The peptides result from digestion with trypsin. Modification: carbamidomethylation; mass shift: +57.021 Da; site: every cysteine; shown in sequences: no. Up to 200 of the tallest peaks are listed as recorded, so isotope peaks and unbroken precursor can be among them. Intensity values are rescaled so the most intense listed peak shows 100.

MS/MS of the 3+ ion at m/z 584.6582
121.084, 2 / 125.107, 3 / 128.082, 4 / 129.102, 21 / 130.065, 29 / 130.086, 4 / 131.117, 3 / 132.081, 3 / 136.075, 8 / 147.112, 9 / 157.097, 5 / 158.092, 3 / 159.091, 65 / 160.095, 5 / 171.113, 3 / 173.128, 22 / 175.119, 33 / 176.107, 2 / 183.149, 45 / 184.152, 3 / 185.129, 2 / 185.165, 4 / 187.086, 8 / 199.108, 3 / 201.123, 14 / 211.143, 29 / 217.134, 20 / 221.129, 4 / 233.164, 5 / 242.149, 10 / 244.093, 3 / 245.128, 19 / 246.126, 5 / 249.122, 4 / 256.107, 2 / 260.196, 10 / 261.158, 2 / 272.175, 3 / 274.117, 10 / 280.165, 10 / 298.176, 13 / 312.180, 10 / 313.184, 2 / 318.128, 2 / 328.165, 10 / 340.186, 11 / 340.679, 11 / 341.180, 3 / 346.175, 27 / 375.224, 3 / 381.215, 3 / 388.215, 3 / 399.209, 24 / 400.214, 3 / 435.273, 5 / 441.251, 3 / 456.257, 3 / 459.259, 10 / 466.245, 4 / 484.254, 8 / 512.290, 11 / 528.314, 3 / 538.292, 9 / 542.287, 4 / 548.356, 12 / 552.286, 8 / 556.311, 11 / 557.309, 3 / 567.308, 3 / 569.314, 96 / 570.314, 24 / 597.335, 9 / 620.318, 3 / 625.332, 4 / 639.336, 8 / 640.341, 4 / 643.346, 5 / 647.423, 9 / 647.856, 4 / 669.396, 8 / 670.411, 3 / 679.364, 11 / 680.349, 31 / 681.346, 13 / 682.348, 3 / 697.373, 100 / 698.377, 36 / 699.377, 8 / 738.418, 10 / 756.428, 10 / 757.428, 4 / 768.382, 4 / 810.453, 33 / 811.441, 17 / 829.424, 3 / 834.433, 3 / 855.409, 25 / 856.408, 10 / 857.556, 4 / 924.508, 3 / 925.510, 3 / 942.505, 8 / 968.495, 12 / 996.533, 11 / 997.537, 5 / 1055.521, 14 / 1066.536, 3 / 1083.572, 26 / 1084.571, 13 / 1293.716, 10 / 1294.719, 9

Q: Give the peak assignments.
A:
m/z 158.09: y1-NH3
m/z 159.09: immonium W
m/z 160.10: immonium W isotope
m/z 171.11: internal GL
m/z 173.13: internal IS-CO
m/z 175.12: y1
m/z 183.15: a2
m/z 184.15: a2 isotope
m/z 199.11: internal TP
m/z 201.12: internal IS
m/z 211.14: b2
m/z 217.13: internal PF-CO
m/z 221.13: internal FT-CO
m/z 242.15: internal IQ
m/z 245.13: internal PF
m/z 249.12: internal FT
m/z 256.11: internal SW-H2O
m/z 274.12: internal SW
m/z 280.17: internal PIS-H2O
m/z 298.18: internal PIS
m/z 312.18: y2
m/z 313.18: y2 isotope
m/z 328.17: internal PFT-H2O
m/z 340.19: y6-H2O++
m/z 340.68: y6-NH3++
m/z 341.18: y6-NH3++ isotope
m/z 346.18: internal PFT
m/z 399.21: y3
m/z 400.21: y3 isotope
m/z 441.25: b4-H2O
m/z 459.26: b4
m/z 484.25: internal PISW
m/z 512.29: y4
m/z 528.31: a5
m/z 542.29: y9++
m/z 552.29: y5-NH3
m/z 556.31: b5
m/z 569.31: y5
m/z 570.31: y5 isotope
m/z 597.34: internal PISWI
m/z 643.35: internal PFTPIS
m/z 669.40: b6
m/z 679.36: y6-H2O
m/z 680.35: y6-NH3
m/z 681.35: y6-NH3 isotope
m/z 682.35: y6-NH3 2nd isotope
m/z 697.37: y6
m/z 698.38: y6 isotope
m/z 699.38: y6 2nd isotope
m/z 738.42: b7-H2O
m/z 756.43: b7
m/z 757.43: b7 isotope
m/z 810.45: y7
m/z 942.51: b8
m/z 996.53: y8
m/z 997.54: y8 isotope
m/z 1066.54: y9-NH3
m/z 1083.57: y9
m/z 1084.57: y9 isotope
m/z 1293.72: y11
m/z 1294.72: y11 isotope

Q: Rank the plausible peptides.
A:
- LPFTPISWIQGLSHR	99%

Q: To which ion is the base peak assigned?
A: Peak at m/z 697.373, assigned y6: the last 6 residues (QGLSHR), charge 1+.

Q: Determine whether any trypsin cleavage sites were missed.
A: None were missed.

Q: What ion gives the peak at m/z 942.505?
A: The signal at m/z 942.505 is annotated b8: the first 8 residues (LPFTPISW), charge 1+.

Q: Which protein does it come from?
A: Calcium load-activated calcium channel (5579229, A0A903UWX1, Aedes aegypti), residues 114 to 128.